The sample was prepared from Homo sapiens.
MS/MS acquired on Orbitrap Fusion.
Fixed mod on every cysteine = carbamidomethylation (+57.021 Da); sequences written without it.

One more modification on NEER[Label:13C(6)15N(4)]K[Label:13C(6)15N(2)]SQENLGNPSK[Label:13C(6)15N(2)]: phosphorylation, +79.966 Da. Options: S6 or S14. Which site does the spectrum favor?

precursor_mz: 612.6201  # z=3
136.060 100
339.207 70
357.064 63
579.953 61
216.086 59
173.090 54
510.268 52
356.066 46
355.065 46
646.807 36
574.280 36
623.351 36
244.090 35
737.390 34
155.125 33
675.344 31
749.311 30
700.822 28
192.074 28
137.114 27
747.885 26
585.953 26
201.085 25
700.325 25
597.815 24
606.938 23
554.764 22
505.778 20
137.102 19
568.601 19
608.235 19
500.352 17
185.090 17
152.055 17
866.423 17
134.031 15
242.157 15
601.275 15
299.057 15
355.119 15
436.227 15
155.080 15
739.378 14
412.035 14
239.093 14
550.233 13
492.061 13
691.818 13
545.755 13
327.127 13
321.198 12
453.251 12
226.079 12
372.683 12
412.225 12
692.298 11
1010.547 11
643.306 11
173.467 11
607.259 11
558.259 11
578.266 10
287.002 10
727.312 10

What is seen for y3 at 339.207, y5 at 510.268 and y6 at 623.351 fits S6 and does not fit S14. The modification is assigned to S6: NEER[Label:13C(6)15N(4)]K[Label:13C(6)15N(2)]S[Phospho]QENLGNPSK[Label:13C(6)15N(2)].

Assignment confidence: very strong
Explained peaks: y1-H2O 137.114, y1 155.125, b2-H2O 226.079, y2 242.157, b2 244.090, y3-H2O 321.198, y3 339.207, b3-H2O 355.119, b6-H3PO4++ 372.683, y4-NH3 436.227, y4 453.251, y5 510.268, b8++ 550.233, b9-H3PO4++ 558.259, prec-H3PO4+++ 579.953, prec-NH3+++ 606.938, b9++ 607.259, y6 623.351, b11-H3PO4++ 643.306, b5 675.344, b11++ 692.298, b12-H3PO4++ 700.325, b12-H3PO4++ M+1 700.822, y7 737.390, y13-H3PO4++ 747.885, b12++ 749.311, y8 866.423